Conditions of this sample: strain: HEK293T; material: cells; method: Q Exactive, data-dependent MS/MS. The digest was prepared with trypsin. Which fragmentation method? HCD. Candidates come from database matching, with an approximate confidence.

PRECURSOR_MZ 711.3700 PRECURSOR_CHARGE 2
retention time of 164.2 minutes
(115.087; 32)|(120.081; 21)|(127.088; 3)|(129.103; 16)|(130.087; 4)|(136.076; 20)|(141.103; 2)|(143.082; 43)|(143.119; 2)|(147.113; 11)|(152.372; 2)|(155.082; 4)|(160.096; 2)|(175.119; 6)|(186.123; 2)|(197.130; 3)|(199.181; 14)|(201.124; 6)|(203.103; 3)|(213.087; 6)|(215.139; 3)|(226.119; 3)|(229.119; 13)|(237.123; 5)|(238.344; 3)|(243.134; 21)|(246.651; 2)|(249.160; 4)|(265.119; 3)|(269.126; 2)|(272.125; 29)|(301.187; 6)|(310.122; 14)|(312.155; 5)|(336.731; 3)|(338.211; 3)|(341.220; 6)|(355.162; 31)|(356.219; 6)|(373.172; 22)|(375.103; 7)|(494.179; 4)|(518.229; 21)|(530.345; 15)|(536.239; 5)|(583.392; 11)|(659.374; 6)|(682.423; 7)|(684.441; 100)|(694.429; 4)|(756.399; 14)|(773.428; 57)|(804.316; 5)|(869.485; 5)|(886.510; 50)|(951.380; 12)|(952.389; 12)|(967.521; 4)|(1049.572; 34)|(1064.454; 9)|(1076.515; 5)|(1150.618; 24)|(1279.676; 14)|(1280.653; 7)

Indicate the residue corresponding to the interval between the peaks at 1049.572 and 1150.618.
Measured gap 101.046 versus residue mass 101.048: a match to threonine (T).

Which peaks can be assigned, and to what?
147.113 [y1 +K], 530.345 [y4 +NLR], 659.374 [y5 +E], 773.428 [y6 +N], 886.510 [y7 +L], 1049.572 [y8 +Y], 1150.618 [y9 +T], 1279.676 [y10 +E], 143.082 [b1 +[+43.0058]-V], 272.125 [b2 +E], 373.172 [b3 +T], 536.239 [b4 +Y], 129.103 [y1-H2O], 130.087 [y1-NH3], 756.399 [y6-NH3], 869.485 [y7-NH3], 355.162 [b3-H2O], 518.229 [b4-H2O], 115.087 [a1], 237.123 [internal TY-CO], 265.119 [internal TY], 136.076 [immonium Y]

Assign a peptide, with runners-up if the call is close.
- [+43.0058]-VETYLNENLRK | 0.90

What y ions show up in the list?
y1, y4, y5, y6, y7, y8, y9 and y10.

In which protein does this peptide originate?
Structural maintenance of chromosomes protein 3 (SMC3, Q9UQE7), residues 828 to 838.

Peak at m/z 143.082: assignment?
The signal at m/z 143.082 corresponds to b1, namely the first residue (V), charge 1+.